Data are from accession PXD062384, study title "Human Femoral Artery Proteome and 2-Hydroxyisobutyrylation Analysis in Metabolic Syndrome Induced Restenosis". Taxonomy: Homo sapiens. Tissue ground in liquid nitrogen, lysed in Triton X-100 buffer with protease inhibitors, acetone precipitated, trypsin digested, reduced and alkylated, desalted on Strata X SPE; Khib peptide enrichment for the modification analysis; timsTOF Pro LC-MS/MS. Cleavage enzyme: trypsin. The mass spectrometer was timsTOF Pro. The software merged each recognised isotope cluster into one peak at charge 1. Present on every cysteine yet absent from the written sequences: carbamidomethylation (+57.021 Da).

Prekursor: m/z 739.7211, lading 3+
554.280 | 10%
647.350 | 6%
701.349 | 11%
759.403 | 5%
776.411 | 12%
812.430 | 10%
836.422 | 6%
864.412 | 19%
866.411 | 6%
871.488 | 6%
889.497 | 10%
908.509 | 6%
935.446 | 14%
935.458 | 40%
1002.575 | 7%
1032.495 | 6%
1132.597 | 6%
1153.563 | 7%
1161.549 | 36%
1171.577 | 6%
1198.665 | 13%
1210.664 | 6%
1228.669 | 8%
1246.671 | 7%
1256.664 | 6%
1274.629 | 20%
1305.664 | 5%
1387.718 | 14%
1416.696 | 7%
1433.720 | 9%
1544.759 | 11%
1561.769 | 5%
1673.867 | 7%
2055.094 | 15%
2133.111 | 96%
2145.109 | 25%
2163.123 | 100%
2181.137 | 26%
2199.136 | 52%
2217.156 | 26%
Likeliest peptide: RHPYFYAPELLFFAK(+162.05)R
Est. probability: 0.85
Other candidates: none of these [0.15]
Modifications: a hexose on K15 | Backbone bonds with an ion: 8 of 15 | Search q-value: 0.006 | Protein match: Albumin (ALB, P02768) | Protein positions: 169-184 | Taxon: Homo sapiens | Precursor neutral mass: 2216.141 Da | Residues the ladder does not order: R1-Y4, F12-R16
Peak assignments:
554.28 b4
701.35 b5
836.42 a6
864.41 b6
935.46 b7
1032.50 b8
1161.55 b9
1274.63 b10
1387.72 b11
2217.16 precursor